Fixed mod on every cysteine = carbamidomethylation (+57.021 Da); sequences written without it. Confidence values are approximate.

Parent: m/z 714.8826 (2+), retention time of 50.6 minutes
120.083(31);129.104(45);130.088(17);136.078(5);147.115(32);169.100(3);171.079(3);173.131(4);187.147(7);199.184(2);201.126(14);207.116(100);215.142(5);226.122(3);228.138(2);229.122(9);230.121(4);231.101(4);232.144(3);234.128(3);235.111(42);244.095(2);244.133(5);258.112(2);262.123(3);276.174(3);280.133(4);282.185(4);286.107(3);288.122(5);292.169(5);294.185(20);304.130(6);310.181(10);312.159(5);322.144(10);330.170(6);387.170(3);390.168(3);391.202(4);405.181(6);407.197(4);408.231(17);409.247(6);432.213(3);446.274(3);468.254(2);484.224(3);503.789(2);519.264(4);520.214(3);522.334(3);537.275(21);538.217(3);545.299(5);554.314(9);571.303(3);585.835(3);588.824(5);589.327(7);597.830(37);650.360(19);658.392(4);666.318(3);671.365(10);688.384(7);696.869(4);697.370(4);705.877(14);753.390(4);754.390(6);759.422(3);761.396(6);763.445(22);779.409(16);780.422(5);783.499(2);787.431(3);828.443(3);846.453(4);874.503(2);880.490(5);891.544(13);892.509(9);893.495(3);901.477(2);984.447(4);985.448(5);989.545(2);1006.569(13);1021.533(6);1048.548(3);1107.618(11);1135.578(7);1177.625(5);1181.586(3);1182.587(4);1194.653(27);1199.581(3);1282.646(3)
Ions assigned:
y1	147.115
y2	294.185
y3	408.231
y4	537.275
y5	650.360
y6	763.445
y7	891.544
y7^2+	446.274
y8	1006.569
y8^2+	503.789
y9	1107.618
y9^2+	554.314
y10	1194.653
y10^2+	597.830
y11^2+	671.365
b2	235.111
b3	322.144
b5	538.217
b6	666.318
b7	779.409
b9	1021.533
b10	1135.578
b11	1282.646
y1-18	129.104
y1-17	130.088
y2-18	276.174
y3-17	391.202
y4-18	519.264
y8-17	989.545
y10-17	1177.625
y10-18^2+	588.824
b3-18	304.130
b4-18	405.181
b5-18	520.214
b7-18	761.396
a2	207.116
prec-18^2+	705.877
internal-NF-28	234.128
internal-EN	244.095
internal-DK	244.133
internal-NF	262.123
internal-STDK	432.213
Imm-F	120.083
Proposed peptides: {"SFSTDKLIENFK": "confident, 99%"}
Monoisotopic mass: 1427.7296 Da
Bonds covered: 11 of 11
Measured neutral mass: 1427.751 Da
Cleavage: one end was not made by the enzyme

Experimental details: Sample details: material: bacterial cells; medium: meat simulation medium; time: exponential growth phase. Protein digestion was performed with trypsin. Note that the data were acquired on Q Exactive HF-X with HCD fragmentation.